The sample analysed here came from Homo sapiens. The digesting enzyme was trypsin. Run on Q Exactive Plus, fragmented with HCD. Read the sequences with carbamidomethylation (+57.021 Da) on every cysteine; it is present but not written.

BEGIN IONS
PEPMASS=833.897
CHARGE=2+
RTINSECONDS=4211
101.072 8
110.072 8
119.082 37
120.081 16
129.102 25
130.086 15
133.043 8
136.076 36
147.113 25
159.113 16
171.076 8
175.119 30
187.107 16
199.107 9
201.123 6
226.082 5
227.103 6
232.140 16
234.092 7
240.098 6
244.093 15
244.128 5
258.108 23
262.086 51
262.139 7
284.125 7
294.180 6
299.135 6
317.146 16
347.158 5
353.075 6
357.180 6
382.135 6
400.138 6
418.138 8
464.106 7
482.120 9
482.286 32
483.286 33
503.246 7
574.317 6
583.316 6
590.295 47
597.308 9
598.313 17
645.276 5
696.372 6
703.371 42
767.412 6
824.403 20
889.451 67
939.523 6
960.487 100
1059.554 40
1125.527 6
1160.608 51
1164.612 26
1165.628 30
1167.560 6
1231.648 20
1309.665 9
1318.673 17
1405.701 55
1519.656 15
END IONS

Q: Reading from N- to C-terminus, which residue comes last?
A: It is arginine (R).

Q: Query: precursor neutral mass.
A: 1665.779 Da; that is (m/z − 1.00728) times 2.

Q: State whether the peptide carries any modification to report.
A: No modification to report.

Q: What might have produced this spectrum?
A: TCSSATVAWLGTQER
ID confidence: 0.99

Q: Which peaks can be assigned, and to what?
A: 101.07 imm Q, 133.04 imm C(cam), 175.12 y1, 201.12 int(TV), 234.09 a2, 240.10 int(QE-H2O), 258.11 int(QE), 262.09 b2, 347.16 int(SSAT), 418.14 b4-H2O, 590.30 y5, 703.37 y6, 889.45 y7, 960.49 y8, 1059.55 y9, 1160.61 y10, 1231.65 y11, 1318.67 y12, 1405.70 y13

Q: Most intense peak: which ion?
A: The ion at m/z 960.487 is y8, corresponding to the last 8 residues (AWLGTQER), charge 1+.

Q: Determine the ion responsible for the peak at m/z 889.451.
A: The signal at m/z 889.451 is annotated y7: the last 7 residues (WLGTQER), charge 1+.

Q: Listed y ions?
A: y1, y5, y6, y7, y8, y9, y10, y11, y12 and y13.

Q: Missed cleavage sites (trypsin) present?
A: No site was missed.